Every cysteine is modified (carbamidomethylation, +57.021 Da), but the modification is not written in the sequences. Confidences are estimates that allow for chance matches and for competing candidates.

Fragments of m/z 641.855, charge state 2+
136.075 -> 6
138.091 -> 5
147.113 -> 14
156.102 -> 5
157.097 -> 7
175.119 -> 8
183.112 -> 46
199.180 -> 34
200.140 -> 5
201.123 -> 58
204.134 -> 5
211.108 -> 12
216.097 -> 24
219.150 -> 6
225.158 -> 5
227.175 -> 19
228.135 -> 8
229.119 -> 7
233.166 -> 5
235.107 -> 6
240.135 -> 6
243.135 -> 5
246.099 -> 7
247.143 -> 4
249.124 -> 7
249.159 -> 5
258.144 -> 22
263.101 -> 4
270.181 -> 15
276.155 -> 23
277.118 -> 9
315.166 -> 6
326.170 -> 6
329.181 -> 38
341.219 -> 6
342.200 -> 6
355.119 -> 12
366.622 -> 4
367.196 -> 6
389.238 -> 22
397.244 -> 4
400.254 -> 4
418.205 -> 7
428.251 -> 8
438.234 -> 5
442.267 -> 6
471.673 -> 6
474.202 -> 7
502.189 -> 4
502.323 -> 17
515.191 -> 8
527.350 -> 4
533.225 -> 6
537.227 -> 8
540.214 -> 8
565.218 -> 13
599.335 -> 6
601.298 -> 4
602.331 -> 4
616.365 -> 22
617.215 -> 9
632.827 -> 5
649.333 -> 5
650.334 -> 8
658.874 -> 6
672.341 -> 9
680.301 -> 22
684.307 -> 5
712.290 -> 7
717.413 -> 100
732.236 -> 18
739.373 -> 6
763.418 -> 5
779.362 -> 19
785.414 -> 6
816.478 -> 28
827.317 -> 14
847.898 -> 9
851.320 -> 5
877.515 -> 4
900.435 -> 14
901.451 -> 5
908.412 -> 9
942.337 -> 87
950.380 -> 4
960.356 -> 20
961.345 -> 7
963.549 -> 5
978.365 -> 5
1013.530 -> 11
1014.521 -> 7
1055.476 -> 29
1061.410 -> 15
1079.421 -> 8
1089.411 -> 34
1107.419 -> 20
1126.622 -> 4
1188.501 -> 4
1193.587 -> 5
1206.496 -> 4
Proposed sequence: GVLLDLAYAYGK
Chance of being right: 90%
PTMs: none; Elemental formula: C61H95N13O17; Share of listed intensity explained: 8%; Bond coverage: 9 of 11; Protein: FAST kinase domain-containing protein 4 (Tbrg4, G3HMC7); Taxon: Cricetulus griseus; Measured neutral mass: 1281.695 Da; Order not shown by the fragments: G1-V2, L4-D5
Fragment ions:
- 147.113: y1
- 204.134: y2
- 367.196: y3
- 438.234: y4
- 601.298: y5
- 672.341: y6
- 785.414: y7
- 1013.530: y9
- 1126.622: y10
- 157.097: b2
- 270.181: b3
- 136.075: immonium Y
Likely co-fragmented peptide: LLFEVFDENR, charge 2, m/z 641.32; its peaks: y1 175.119, b2 227.175, y3 418.205, y5 680.301, y6 779.362, y7 908.412, y8 1055.476

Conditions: The sample under study is from Cricetulus griseus. Conditions of this sample: strain: CHO-K1 (monoclonal antibody producing); material: cells; medium: SFM-II; treatment: 37 °C (no shift). Cleavage enzyme: trypsin. Fragmentation by HCD; spectra measured on Orbitrap Eclipse.